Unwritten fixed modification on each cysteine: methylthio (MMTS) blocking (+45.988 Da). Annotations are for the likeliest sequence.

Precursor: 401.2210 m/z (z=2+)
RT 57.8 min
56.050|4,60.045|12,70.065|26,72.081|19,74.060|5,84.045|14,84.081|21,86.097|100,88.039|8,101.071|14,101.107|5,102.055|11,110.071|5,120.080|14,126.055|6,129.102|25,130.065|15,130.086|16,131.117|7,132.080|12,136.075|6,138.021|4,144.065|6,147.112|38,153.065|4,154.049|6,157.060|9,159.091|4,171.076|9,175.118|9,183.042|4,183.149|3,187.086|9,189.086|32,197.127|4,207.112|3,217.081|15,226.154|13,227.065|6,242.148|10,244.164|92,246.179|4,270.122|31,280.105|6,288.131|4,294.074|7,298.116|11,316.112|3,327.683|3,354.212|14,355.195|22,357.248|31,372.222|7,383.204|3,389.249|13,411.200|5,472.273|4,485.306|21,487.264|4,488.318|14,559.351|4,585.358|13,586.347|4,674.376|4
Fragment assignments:
a(1) 60.045
imm P 70.065
imm E-H2O 84.045
imm K-NH3 84.081
imm L/I 86.097
imm D 88.039
imm K 101.107
imm E 102.055
y(1)-H2O 129.102
y(1)-NH3 130.086
y(1) 147.112
a(2) 189.086
b(2) 217.081
y(3) 357.248
y(4) 472.273
y(5) 585.358
Interpretation: SEIDPLK, probability 95%
Mods: none
Calculated monoisotopic mass: 800.4280 Da
Intensity explained: 43%
Cleavages seen: 4 of 6
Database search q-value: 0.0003
Taxon: Saccharomyces cerevisiae
Neutral mass: 800.427 Da
Order not shown by the fragments: S1-E2, P5-L6

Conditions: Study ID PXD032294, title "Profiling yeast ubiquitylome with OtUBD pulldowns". The sample analysed here came from Saccharomyces cerevisiae. Sample conditions: material: whole cell lysate, affinity pulldown eluate; medium: YPD; time: mid-exponential phase. Digestion protease: trypsin. The experiment used Q Exactive as its mass spectrometer.